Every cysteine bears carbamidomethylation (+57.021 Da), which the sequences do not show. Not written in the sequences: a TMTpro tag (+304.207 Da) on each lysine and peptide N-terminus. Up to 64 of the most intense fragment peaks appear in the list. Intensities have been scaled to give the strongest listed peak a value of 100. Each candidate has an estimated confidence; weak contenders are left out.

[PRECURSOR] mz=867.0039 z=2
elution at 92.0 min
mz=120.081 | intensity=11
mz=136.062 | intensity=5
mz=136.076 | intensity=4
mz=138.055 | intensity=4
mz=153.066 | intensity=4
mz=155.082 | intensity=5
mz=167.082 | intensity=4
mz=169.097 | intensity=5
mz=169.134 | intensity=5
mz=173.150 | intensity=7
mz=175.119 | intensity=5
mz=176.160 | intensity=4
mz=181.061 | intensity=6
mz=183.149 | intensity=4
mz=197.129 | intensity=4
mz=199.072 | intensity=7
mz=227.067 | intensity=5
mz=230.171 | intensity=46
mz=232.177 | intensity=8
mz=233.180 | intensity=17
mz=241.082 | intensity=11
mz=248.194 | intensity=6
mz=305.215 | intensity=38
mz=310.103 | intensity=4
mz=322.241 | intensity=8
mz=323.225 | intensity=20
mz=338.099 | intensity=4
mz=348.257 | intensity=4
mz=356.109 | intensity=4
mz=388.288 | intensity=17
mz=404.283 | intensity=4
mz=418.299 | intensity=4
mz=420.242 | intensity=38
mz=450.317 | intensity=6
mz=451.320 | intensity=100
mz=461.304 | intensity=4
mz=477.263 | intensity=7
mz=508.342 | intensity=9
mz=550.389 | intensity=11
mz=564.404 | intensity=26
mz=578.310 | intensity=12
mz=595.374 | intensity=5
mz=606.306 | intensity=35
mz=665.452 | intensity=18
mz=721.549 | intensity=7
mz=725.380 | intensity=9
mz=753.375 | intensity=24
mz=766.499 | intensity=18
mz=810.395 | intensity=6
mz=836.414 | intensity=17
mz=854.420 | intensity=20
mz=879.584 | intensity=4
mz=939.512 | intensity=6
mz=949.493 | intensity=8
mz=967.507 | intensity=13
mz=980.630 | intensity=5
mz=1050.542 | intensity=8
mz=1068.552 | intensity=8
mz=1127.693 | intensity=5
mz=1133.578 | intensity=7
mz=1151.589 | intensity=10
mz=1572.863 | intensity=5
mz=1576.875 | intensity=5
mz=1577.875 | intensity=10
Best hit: DGEFTLTTLK - 0.99
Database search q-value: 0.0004; Protein: PALM2-AKAP2 fusion protein (Pakap, O54931); Taxon: Mus musculus; Neutral mass: 1731.993 Da; Residues whose order the peaks leave open: none
Fragment ions:
  451.320 y1
  305.215 whole tag
  420.242 b1
  606.306 b3
  564.404 y2
  753.375 b4
  854.420 b5
  766.499 y4
  665.452 y3
  836.414 b5-H2O
  967.507 b6
  578.310 a3
  120.081 immonium F
  1151.589 b8-H2O
  725.380 a4
  1050.542 b7-H2O
  949.493 b6-H2O
  1068.552 b7
  477.263 b2
  939.512 a6
  980.630 y6
  1127.693 y7
  879.584 y5

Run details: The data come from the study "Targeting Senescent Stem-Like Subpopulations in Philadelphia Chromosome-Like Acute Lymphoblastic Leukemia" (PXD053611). Origin (species): Mus musculus. The sample: run type: fraction series; material: leukemia cells from xenograft; health: CRLF2-rearranged Ph-like B-cell acute lymphoblastic leukemia; treatment: ruxolitinib in vivo; extract: TiO2 phosphopeptide enrichment; mixed channels: ruxolitinib 0, 3, 7, 28, 56 days in two xenograft models; fraction: 16. Digest: trypsin. Data were collected with HCD fragmentation on Q Exactive HF.